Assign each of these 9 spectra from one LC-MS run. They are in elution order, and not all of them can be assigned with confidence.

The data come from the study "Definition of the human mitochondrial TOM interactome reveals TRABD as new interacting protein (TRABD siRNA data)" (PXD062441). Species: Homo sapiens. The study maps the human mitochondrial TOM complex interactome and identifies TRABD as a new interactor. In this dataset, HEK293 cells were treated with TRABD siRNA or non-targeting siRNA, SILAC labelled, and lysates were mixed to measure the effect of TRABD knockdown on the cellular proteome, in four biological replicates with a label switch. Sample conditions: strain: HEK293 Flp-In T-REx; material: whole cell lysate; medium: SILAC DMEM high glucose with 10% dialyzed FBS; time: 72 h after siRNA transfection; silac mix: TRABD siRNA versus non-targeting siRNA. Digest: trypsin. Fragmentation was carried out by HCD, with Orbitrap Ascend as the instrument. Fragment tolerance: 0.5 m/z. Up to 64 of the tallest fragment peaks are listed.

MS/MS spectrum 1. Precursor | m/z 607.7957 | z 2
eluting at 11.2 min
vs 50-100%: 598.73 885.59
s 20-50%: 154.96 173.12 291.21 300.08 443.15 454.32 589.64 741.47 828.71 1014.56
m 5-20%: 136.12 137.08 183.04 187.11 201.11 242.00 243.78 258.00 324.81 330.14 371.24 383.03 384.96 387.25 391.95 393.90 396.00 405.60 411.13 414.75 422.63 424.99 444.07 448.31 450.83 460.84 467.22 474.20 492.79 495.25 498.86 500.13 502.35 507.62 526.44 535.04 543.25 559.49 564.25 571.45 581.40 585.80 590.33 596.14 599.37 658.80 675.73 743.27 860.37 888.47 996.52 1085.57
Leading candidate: EAEGSSAEYK(+8)K(+8), 0.99
Annotated peaks:
mz,ion
154.96,y(1)
291.21,y(2)
454.32,y(3)
741.47,y(6)
371.24,y(6)++
828.71,y(7)
414.75,y(7)++
885.59,y(8)
1014.56,y(9)
1085.57,y(10)
201.11,b(2)
330.14,b(3)
387.25,b(4)
474.20,b(5)
996.52,y(9)-H2O
183.04,b(2)-H2O
543.25,b(6)-H2O
743.27,b(8)-H2O
173.12,a(2)
598.73,p-H2O++
136.12,imm Y

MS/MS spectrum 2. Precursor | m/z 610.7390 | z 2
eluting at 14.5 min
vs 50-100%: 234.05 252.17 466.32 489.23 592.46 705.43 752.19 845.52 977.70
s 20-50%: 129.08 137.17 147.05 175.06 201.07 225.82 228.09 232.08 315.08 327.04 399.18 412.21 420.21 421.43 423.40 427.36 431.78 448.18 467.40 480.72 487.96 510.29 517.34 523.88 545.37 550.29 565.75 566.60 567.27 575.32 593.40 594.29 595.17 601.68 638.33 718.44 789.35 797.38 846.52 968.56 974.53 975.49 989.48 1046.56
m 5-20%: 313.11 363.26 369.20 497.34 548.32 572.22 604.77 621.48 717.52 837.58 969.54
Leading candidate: AC(cam)FHC(cam)ETC(cam)K(+8), 0.85
Annotated peaks:
mz,ion
315.08,y(2)
545.37,y(4)
705.43,y(5)
989.48,y(7)
575.32,y(8)++
232.08,b(2)
137.17,y(1)-H2O
399.18,y(3)-NH3
601.68,p-H2O++

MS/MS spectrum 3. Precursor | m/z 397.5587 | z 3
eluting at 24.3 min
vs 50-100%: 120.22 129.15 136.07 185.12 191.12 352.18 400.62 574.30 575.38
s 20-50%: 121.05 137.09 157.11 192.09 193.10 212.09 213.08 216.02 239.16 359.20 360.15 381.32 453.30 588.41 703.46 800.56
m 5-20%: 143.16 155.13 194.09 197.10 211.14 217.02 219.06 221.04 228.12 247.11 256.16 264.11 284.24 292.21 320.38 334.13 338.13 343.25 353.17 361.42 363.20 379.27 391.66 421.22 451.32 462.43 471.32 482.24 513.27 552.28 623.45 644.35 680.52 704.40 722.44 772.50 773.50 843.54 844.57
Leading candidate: VQYPDAK(+8)PVR(+10), 0.99
Annotated peaks:
mz,ion
185.12,y(1)
284.24,y(2)
381.32,y(3)
191.12,y(3)++
588.41,y(5)
703.46,y(6)
352.18,y(6)++
800.56,y(7)
400.62,y(7)++
482.24,y(8)++
228.12,b(2)
211.14,b(2)-NH3
136.07,imm Y
704.40,y(6) isotope

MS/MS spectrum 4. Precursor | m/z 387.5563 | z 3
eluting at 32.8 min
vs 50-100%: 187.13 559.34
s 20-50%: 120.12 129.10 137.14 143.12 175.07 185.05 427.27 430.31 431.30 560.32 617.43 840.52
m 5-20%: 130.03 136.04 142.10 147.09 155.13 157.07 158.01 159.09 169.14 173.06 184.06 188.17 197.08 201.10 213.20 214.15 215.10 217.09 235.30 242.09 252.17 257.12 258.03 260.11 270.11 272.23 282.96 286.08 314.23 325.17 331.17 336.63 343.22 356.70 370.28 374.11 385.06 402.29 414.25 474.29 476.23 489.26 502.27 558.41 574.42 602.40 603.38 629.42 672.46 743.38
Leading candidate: ALK(+8)PANMLER(+10), 0.99
Annotated peaks:
mz,ion
314.23,y(2)
427.27,y(3)
558.41,y(4)
672.46,y(5)
336.63,y(5)++
743.38,y(6)
840.52,y(7)
603.38,b(6)
157.07,a(2)
185.05,y(1) or b(2)

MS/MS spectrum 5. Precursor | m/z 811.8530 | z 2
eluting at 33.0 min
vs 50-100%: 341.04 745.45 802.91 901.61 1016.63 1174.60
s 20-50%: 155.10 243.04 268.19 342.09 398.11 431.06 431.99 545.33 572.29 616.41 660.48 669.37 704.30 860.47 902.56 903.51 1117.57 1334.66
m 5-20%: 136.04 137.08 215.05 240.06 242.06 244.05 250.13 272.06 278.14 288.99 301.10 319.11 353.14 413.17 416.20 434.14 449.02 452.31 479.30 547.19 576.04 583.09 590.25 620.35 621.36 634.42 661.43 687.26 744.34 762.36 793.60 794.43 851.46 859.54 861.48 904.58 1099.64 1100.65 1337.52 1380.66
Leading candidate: QC(cam)C(cam)GTDGVEANYIK(+8), 0.99
Annotated peaks:
mz,ion
155.10,y(1)
268.19,y(2)
545.33,y(4)
616.41,y(5)
745.45,y(6)
901.61,y(8)
1016.63,y(9)
1117.57,y(10)
1174.60,y(11)
1334.66,y(12)
288.99,b(2)
449.02,b(3)
137.08,y(1)-H2O
250.13,y(2)-H2O
272.06,b(2)-NH3
431.06,b(3)-H2O
590.25,b(5)-NH3
704.30,b(6)-H2O
1337.52,b(12)-H2O
802.91,p-H2O++
136.04,imm Y
902.56,y(8) isotope

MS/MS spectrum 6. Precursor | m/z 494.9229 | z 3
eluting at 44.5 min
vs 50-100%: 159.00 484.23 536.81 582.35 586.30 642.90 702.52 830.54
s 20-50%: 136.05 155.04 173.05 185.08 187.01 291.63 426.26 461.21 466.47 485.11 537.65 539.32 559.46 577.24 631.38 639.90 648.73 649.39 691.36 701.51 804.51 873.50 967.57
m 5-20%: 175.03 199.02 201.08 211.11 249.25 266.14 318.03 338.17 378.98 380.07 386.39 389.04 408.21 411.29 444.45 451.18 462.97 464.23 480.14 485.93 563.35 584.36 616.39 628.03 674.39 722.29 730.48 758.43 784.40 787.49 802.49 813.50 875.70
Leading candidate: DAESIHQYLLQR(+10), 0.99
Annotated peaks:
mz,ion
185.08,y(1)
426.26,y(3)
539.32,y(4)
702.52,y(5)
830.54,y(6)
967.57,y(7)
484.23,y(7)++
584.36,y(9)++
648.73,y(10)++
187.01,b(2)
408.21,y(3)-H2O
159.00,a(2)
136.05,imm Y

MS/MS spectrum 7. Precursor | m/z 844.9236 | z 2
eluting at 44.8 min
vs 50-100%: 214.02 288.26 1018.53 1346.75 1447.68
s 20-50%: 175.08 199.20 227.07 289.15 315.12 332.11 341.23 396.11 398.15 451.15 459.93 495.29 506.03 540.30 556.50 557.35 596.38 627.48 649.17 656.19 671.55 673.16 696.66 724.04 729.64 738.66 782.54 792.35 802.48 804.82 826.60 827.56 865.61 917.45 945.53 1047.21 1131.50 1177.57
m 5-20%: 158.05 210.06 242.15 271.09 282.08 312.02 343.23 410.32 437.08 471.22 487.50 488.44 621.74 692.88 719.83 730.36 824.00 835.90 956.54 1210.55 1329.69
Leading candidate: (cam)-ALTSQLTDEELAQGR, 0.70
Annotated peaks:
mz,ion
175.08,y(1)
673.16,y(6)
802.48,y(7)
917.45,y(8)
1018.53,y(9)
1131.50,y(10)
1346.75,y(12)
1447.68,y(13)
242.15,b(2)
343.23,b(3)
671.55,b(6)
1329.69,b(12)
158.05,y(1)-NH3
540.30,b(5)-H2O
315.12,a(3)
214.02,a(2) or y(2)-H2O
835.90,p-H2O++

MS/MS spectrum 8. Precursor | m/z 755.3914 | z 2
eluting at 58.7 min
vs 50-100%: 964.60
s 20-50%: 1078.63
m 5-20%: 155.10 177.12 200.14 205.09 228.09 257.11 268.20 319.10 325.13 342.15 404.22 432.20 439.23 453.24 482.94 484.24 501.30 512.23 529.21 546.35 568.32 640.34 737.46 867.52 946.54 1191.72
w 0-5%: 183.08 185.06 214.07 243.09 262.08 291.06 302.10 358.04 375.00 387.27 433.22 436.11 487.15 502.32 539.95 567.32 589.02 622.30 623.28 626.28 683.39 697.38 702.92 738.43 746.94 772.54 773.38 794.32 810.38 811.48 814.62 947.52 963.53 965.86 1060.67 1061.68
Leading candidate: GFNLNPLNQDELK(+8), 0.99
Annotated peaks:
mz,ion
155.10,y(1)
268.20,y(2)
512.23,y(4)
640.34,y(5)
867.52,y(7)
964.60,y(8)
1078.63,y(9)
1191.72,y(10)
205.09,b(2)
319.10,b(3)
432.20,b(4)
546.35,b(5)
622.30,y(5)-H2O
623.28,y(5)-NH3
946.54,y(8)-H2O
302.10,b(3)-NH3
529.21,b(5)-NH3
626.28,b(6)-NH3
177.12,a(2)
291.06,a(3)
404.22,a(4)

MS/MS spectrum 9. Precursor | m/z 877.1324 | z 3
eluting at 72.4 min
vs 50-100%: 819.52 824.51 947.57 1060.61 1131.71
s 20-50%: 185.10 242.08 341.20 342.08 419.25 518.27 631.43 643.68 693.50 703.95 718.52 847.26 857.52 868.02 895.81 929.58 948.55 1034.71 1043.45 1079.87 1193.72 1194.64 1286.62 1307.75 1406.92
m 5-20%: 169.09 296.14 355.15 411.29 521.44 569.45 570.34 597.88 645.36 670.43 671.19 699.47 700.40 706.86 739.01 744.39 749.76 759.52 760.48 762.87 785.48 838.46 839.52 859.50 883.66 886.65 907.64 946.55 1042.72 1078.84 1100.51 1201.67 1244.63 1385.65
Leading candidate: GLGQEC(cam)VLSSSPAVLALQTSLVFSR(+10), 0.99
Annotated peaks:
mz,ion
185.10,y(1)
419.25,y(3)
518.27,y(4)
631.43,y(5)
718.52,y(6)
819.52,y(7)
947.57,y(8)
1060.61,y(9)
1131.71,y(10)
1244.63,y(11)
1201.67,y(22)++
645.36,b(6)
744.39,b(7)
857.52,b(8)
1286.62,b(13)
1385.65,b(14)
693.50,b(14)++
785.48,b(16)++
700.40,y(6)-H2O
929.58,y(8)-H2O
1100.51,b(11)-H2O
948.55,y(8) isotope